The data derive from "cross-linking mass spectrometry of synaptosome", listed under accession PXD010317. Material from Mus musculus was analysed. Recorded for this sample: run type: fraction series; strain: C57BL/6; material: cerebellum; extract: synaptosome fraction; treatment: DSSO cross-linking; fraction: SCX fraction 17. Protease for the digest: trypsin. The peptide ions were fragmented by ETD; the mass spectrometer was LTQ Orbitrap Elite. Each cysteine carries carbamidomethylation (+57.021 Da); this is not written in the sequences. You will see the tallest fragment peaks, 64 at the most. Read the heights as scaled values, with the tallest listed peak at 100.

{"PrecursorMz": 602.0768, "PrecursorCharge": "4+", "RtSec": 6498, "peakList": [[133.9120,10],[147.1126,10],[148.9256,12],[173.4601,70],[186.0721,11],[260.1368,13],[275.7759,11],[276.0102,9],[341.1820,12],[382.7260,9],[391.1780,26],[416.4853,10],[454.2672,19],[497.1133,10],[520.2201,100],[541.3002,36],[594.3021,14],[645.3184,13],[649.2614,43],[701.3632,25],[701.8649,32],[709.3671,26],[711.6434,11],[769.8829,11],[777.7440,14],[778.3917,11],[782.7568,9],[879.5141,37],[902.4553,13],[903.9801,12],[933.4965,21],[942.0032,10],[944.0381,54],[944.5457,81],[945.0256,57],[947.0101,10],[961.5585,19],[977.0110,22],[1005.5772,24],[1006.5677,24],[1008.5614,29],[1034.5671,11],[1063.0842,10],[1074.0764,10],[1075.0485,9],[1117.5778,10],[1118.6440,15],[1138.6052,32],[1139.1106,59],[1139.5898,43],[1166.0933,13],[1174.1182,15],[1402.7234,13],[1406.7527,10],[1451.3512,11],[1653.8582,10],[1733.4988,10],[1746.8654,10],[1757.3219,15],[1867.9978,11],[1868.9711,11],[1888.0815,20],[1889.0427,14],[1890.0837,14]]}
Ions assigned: y1 +K at 147.11 | z2 +EK at 260.14 | z3 +M at 391.18 | z4 +E at 520.22 | z5 +E at 649.26 | z10++ at 594.30 | z12++ +LT at 701.36 | z13++ +H at 769.88 | z16++ +LTI at 933.50 | z17++ +S at 977.01 | c3 +EPP at 341.18 | c4 +L at 454.27 | c5 +S at 541.30 | c9 at 1005.58 | c10 +L at 1118.64 | c16++ at 879.51 | c17++ +E at 944.04 | c18++ +E at 1008.56 | c19++ +M at 1074.08 | c20++ +E at 1138.61 | z12+H at 1402.72 | z12++ iso1 at 701.86 | c17++ iso1 at 944.55 | c20++ iso1 at 1139.11
Rank 1: EPPLSLTIHLTSPVVREEMEK
Posterior probability: 0.99
Next best: none
Modifications: none | Monoisotopic mass: 2404.2672 Da | Protein: Interleukin enhancer-binding factor 3 (Ilf3, Q9Z1X4) | Residues: 162-182 | Taxon: Mus musculus | Neutral mass: 2404.278 Da | Order not fixed by the main ion series: E1-P3, L6-I8, S12-R16